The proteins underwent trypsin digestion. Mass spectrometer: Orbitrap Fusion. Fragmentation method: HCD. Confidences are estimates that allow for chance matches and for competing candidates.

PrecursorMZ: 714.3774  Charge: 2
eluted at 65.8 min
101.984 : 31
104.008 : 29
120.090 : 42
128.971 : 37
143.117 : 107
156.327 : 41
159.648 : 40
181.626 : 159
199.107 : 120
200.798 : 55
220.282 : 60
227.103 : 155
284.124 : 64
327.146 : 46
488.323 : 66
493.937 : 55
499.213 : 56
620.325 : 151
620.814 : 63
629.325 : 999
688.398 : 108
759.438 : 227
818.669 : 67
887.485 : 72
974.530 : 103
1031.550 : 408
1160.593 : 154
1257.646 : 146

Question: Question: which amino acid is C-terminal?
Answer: Arginine, symbol R.

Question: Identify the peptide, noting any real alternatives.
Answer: AVPEGSQAAESLLR
Confidence in the match: near certain, 99%

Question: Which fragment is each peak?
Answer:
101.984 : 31 [unassigned]
104.008 : 29 [unassigned]
120.090 : 42 [unassigned]
128.971 : 37 [unassigned]
143.117 : 107 [a2]
156.327 : 41 [unassigned]
159.648 : 40 [unassigned]
181.626 : 159 [unassigned]
199.107 : 120 [int PE-28]
200.798 : 55 [unassigned]
220.282 : 60 [unassigned]
227.103 : 155 [int PE]
284.124 : 64 [int PEG]
327.146 : 46 [unassigned]
488.323 : 66 [y4]
493.937 : 55 [unassigned]
499.213 : 56 [int PEGSQ]
620.325 : 151 [y12-18(2+)]
620.814 : 63 [y12-17(2+)]
629.325 : 999 [y12(2+)]
688.398 : 108 [y6]
759.438 : 227 [y7]
818.669 : 67 [unassigned]
887.485 : 72 [unassigned]
974.530 : 103 [y9]
1031.550 : 408 [y10]
1160.593 : 154 [y11]
1257.646 : 146 [y12]

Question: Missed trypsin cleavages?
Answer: There are none.

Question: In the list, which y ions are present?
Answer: y4, y6, y7, y9, y10, y11 and y12.

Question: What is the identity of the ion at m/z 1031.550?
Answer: The peak at m/z 1031.550 comes from y10, that is, the last 10 residues (GSQAAESLLR), charge 1+.